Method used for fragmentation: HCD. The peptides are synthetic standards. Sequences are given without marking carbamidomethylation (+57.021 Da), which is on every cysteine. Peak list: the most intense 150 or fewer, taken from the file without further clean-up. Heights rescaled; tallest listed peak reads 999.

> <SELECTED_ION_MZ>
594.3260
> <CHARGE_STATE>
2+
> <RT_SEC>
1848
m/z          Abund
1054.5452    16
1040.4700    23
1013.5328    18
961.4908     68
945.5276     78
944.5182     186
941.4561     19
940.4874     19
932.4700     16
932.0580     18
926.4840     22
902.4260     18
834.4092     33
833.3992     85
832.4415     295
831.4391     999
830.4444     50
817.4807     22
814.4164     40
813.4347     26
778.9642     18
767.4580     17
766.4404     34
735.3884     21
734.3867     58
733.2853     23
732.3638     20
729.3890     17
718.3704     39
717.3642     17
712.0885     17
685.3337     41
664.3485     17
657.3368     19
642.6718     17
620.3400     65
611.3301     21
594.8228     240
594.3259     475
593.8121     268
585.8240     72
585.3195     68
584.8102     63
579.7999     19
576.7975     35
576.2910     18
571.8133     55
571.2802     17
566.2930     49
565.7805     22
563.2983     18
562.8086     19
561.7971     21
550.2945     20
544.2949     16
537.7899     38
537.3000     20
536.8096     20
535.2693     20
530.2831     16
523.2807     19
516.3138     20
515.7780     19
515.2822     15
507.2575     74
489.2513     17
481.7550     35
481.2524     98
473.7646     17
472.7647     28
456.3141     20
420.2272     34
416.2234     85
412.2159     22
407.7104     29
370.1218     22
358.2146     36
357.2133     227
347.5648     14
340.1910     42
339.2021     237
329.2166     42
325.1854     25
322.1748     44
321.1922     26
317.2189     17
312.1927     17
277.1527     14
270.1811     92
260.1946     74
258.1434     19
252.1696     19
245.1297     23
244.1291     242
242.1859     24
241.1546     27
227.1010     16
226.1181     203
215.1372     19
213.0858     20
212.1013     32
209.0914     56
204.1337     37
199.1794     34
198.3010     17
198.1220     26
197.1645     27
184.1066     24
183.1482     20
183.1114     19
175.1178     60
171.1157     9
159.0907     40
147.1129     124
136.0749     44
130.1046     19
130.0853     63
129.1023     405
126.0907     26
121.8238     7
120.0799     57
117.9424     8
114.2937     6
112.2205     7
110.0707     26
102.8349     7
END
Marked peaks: 147.11 (y1), 260.19 (y2), 420.23 (y3), 507.26 (y4), 620.34 (y5), 734.39 (y6), 831.44 (y7), 416.22 (y7 2+), 944.52 (y8), 472.76 (y8 2+), 536.81 (y9 2+), 244.13 (b2), 357.21 (b3), 129.10 (y1-H2O), 130.09 (y1-NH3), 242.19 (y2-H2O), 489.25 (y4-H2O), 717.36 (y6-NH3), 813.43 (y7-H2O), 814.42 (y7-NH3), 407.71 (y7-NH3 2+), 226.12 (b2-H2O), 227.10 (b2-NH3), 339.20 (b3-H2O), 550.29 (b5-H2O), 329.22 (a3), 585.32 (precursor-H2O 2+), 594.33 (precursor 2+), 184.11 (PN-CO internal), 212.10 (PN internal), 325.19 (LPN internal), 412.22 (PNIS internal), 685.33 (PNISCI internal), 130.10 (y1-H2O isotope), 245.13 (b2 isotope), 358.21 (b3 isotope), 585.82 (precursor-H2O 2+ isotope), 594.82 (precursor 2+ isotope), 735.39 (y6 isotope), 832.44 (y7 isotope), 945.53 (y8 isotope)
Proposed peptide: DKLPNISCIK
Reliability: 99%
Modified residues: only the fixed ones; Molecular formula: C51H90N14O16S; Theoretical neutral mass: 1186.6380 Da; Neutral mass: 1186.637 Da